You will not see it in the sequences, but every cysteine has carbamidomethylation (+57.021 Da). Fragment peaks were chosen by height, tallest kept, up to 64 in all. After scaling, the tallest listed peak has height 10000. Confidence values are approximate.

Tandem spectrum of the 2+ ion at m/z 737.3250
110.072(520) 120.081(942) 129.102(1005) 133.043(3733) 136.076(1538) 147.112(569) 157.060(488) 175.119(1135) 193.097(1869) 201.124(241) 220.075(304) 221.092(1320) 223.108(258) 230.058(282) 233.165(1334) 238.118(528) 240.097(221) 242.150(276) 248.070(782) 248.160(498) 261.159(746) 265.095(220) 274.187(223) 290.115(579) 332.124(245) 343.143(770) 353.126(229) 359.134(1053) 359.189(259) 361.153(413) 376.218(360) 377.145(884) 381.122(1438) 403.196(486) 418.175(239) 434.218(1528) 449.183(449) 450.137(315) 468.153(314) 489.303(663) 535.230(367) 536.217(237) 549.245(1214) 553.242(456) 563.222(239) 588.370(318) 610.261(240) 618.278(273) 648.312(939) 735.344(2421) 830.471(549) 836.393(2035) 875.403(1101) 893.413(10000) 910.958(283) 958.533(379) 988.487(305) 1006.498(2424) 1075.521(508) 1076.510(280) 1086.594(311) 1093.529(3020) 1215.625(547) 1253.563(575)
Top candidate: GYCSLGTSVDCVR
P(correct): 99%
Calculated monoisotopic mass: 1472.6388 Da
Bond coverage: 11 of 12
Protein's organism: Nasonia vitripennis
Assignments: {"133.043": "C(cam) immonium", "136.076": "Y immonium", "175.119": "y1", "193.097": "a2", "201.124": "int SL", "220.075": "int CS-28", "221.092": "b2", "230.058": "int CS-18", "248.070": "int CS", "274.187": "y2", "343.143": "int CSL-18", "353.126": "a3", "359.189": "int SLGT", "361.153": "int CSL", "381.122": "b3", "418.175": "int CSLG", "434.218": "y3", "468.153": "b4", "549.245": "y4", "563.222": "b5-18", "618.278": "y11-18^2+", "648.312": "y5", "735.344": "y6", "836.393": "y7", "875.403": "y8-18", "893.413": "y8", "988.487": "y9-18", "1006.498": "y9", "1075.521": "y10-18", "1076.510": "y10-17", "1093.529": "y10", "1253.563": "y11"}

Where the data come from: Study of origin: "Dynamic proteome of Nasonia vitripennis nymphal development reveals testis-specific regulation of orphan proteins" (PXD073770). The specimen is from Nasonia vitripennis. The digest was prepared with trypsin. Instrument of acquisition: Q Exactive HF.